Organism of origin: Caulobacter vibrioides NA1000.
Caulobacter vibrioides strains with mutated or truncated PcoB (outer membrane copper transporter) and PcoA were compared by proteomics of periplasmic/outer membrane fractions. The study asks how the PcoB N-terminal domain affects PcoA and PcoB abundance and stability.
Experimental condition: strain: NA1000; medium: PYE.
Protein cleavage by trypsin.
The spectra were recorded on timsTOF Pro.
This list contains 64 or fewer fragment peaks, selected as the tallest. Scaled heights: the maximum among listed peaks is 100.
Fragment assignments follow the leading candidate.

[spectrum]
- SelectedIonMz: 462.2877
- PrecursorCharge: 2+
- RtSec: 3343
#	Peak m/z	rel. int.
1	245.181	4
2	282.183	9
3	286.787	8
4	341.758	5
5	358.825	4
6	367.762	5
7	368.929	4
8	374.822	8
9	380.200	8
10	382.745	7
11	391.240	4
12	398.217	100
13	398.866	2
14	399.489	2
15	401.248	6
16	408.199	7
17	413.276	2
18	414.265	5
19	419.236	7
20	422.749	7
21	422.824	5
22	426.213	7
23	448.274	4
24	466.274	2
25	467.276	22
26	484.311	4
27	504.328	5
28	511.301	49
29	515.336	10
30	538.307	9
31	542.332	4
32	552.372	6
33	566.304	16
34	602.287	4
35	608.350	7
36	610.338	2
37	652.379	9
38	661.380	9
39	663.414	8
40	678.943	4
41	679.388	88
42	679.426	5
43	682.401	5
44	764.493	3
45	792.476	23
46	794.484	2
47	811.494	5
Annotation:
245.181	y2
398.217	b3
413.276	y4
419.236	int(HIPA)
511.301	b4
608.350	b5
661.380	b6-H2O
663.414	y6
679.388	b6
792.476	b7
Possible peptides:
#1 LFHIPALL 0.99
Modifications: none
Elemental formula: C47H74N10O9
Calculated monoisotopic mass: 922.5640 Da
Precursor error: -3.4 ppm
Explained intensity: 57%
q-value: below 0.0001
From protein: Cyclic di-GMP effector protein PopA (popA, A0A0H3C8I4)
Location: 221-228
Precursor neutral mass: 922.561 Da
Order not shown by the fragments: L1-F2